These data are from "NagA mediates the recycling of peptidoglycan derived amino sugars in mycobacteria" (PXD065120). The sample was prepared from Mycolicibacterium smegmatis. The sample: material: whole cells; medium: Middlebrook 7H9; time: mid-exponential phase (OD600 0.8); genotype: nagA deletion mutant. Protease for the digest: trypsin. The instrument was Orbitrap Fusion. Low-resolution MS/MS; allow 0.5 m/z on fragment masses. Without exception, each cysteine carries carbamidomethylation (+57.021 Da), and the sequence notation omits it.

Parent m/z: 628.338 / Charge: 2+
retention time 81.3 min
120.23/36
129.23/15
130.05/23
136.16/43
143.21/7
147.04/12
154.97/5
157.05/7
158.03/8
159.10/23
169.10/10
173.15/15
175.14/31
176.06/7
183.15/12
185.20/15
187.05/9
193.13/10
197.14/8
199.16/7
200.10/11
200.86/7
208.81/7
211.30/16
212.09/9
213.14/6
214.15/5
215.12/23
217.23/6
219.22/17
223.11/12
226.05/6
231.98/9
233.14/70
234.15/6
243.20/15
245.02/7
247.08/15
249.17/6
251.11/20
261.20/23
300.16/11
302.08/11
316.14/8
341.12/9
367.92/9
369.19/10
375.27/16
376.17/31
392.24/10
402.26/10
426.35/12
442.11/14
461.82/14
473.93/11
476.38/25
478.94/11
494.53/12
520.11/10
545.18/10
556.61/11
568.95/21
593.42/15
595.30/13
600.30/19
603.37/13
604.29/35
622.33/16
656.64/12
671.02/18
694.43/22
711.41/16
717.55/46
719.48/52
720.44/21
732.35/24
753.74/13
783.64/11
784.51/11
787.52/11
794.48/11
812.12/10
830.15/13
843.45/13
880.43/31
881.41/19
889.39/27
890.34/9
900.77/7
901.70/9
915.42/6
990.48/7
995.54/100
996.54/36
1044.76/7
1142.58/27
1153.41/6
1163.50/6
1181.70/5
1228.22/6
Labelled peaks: 175.14 is y1, 375.27 is y3, 476.38 is y4, 604.29 is y5, 717.55 is y6, 880.43 is y7, 995.54 is y8, 1142.58 is y9, 261.20 is b2, 376.17 is b3, 157.05 is y1-H2O, 158.03 is y1-NH3, 243.20 is b2-H2O, 233.14 is a2, 120.23 is immonium F, 136.16 is immonium Y, 996.54 is y8 isotope
Candidate sequences:
#1 LFDYLQTSLR	0.99
Mods: none
Molecular formula: C58H90N14O17
Calculated monoisotopic mass: 1254.6608 Da
Cleavages seen: 8 of 9
Source protein: Aminotransferase/cysteine desulfurase (MSMEI_6196, I7GAN2)
Location: 303-312
Measured neutral mass: 1254.661 Da